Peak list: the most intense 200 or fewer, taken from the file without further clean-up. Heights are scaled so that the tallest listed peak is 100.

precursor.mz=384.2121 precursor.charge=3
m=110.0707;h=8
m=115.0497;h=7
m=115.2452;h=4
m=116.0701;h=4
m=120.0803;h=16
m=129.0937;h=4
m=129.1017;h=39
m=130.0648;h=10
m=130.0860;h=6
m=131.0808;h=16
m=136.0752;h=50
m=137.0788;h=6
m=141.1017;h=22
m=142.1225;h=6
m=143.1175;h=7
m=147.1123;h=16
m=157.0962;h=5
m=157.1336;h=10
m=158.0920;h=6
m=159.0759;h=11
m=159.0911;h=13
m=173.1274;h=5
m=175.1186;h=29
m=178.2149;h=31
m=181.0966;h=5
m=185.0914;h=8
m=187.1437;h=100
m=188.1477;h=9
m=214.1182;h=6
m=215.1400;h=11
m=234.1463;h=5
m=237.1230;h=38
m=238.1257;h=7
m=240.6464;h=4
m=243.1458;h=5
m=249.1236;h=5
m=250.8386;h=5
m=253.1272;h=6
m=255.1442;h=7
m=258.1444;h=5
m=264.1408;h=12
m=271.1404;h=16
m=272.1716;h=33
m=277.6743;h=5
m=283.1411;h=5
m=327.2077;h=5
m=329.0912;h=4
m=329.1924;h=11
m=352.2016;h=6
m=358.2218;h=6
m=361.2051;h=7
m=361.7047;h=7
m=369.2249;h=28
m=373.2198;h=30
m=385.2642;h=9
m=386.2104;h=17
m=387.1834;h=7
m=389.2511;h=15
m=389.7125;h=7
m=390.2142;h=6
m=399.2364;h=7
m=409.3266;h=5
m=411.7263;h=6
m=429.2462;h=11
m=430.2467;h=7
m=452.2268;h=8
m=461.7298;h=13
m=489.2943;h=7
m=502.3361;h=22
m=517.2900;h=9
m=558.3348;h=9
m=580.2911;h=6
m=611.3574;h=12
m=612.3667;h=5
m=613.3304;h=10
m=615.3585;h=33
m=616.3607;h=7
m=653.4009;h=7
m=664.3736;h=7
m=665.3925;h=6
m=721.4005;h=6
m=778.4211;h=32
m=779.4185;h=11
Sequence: TISAYK(+114.04)TPR
Probability correct: 99%
Modifications: a diglycine remnant of ubiquitin on K6; Formula: C50H83N15O16; Mass error: +0.2 ppm; Bond coverage: 5 of 8; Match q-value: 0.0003; Protein match: GTPase-activating protein and VPS9 domain-containing protein 1 (GAPVD1, Q14C86); Residues: 1383-1391; Neutral mass: 1149.614 Da; Residues the ladder does not order: T1-I2, S3-Y5
Identified fragments: Y immonium (136.0752) | Y immonium isotope (137.0788) | y1-17 (158.0920) | y1 (175.1186) | a2 (187.1437) | a2 isotope (188.1477) | b2 (215.1400) | y2-17 (255.1442) | y2 (272.1716) | y3 (373.2198) | b6^2+ (389.7125) | b6^2+ isotope (390.2142) | y4 (615.3585) | y4 isotope (616.3607) | b6 (778.4211) | b6 isotope (779.4185)

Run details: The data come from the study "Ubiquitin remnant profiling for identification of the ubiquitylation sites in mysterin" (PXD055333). Taxonomy: Homo sapiens. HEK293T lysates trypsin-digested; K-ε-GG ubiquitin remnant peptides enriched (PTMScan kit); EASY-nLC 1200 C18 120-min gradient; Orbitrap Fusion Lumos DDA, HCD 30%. Proteolysis: trypsin. Spectra were acquired by HCD fragmentation; the instrument was Orbitrap Fusion Lumos.